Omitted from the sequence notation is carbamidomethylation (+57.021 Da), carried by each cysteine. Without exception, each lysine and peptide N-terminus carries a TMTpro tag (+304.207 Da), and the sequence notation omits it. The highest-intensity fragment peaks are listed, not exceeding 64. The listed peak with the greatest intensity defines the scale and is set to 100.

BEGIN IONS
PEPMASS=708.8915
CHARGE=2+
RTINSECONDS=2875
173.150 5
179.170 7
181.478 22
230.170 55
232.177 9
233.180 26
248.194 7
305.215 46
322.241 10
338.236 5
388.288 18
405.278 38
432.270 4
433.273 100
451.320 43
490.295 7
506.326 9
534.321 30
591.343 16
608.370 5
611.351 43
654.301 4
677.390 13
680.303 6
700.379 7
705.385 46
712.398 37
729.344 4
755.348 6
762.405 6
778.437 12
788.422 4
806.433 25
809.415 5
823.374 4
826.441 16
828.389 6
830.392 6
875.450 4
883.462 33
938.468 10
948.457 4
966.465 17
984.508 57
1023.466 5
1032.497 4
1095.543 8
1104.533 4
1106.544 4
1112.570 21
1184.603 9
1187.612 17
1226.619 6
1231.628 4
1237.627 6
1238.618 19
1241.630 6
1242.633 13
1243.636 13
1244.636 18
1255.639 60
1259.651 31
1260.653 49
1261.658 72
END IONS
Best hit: QTGNTCK
Chance of being right: 0.99
PTMs: only the fixed ones
Molecular formula: C46[13C]14H103N13[15N]4O19S
Monoisotopic mass: 1415.7688 Da
Error: -0.2 ppm
Bond coverage: 6 of 6
What each peak is: 305.215 -> intact tag | 405.278 -> a1 | 433.273 -> b1 | 451.320 -> y1 | 506.326 -> a2 | 534.321 -> b2 | 591.343 -> b3 | 611.351 -> y2 | 677.390 -> a4 | 700.379 -> precursor-NH3++ | 705.385 -> b4 | 712.398 -> y3 | 778.437 -> a5 | 788.422 -> b5-H2O | 806.433 -> b5 | 809.415 -> y4-NH3 | 826.441 -> y4 | 883.462 -> y5 | 938.468 -> a6 | 948.457 -> b6-H2O | 966.465 -> b6 | 984.508 -> y6

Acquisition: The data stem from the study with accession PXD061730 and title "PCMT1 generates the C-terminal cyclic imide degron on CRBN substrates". The study's record names Homo sapiens and Mus musculus. Digest: trypsin. Peptides were fragmented with HCD and the spectra were recorded on Orbitrap Eclipse.